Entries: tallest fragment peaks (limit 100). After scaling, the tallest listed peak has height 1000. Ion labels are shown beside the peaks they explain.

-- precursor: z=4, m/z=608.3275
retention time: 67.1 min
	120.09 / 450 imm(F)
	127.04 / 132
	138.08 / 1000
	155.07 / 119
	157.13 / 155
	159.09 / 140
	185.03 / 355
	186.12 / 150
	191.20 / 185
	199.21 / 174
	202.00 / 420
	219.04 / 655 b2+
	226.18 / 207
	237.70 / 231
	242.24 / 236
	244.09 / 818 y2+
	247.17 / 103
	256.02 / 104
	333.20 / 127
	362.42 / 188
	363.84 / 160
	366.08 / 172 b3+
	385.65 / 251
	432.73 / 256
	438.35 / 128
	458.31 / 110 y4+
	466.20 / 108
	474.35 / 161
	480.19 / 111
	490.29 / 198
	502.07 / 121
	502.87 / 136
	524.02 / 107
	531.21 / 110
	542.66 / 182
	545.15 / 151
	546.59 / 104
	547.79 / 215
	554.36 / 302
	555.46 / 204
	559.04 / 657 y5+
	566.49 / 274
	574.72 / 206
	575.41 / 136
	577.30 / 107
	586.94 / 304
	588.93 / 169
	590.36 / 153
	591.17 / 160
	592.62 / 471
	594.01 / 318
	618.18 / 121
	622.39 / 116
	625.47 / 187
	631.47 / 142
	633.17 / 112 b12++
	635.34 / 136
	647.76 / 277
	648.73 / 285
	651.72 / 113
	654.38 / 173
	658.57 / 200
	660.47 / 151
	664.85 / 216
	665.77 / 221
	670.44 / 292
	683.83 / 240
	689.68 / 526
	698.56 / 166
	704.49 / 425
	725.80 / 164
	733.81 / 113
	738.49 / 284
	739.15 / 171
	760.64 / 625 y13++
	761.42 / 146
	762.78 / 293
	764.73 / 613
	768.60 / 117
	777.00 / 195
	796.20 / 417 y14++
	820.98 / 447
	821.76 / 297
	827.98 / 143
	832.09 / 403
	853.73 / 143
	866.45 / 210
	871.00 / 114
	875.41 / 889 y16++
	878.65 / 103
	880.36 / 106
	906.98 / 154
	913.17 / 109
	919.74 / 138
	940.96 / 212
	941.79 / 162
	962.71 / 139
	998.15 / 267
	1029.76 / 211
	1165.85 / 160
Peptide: AM[+15.9949]FANMSAALIKHEQIVTTLPK
Posterior probability: 98%
Elemental formula: C108H180N28O31S2
Monoisotopic mass: 2429.2811 Da
Mass error: -0.1 ppm
Explained intensity: 21%
Cleavages seen: 9 of 21
Organism: Methylorubrum extorquens
Precursor neutral mass: 2429.281 Da

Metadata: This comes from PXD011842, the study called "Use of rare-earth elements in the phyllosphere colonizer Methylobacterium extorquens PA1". This sample is of Methylorubrum extorquens PA1 origin. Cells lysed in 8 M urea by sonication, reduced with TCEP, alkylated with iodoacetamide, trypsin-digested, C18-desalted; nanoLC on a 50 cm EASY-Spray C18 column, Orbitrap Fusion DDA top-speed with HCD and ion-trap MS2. Recorded for this sample: strain: PA1; material: bacterial cells. The enzyme used for digestion was trypsin. Fragment spectra were generated by HCD and measured on Orbitrap Fusion. Fragment tolerance: 0.5 m/z.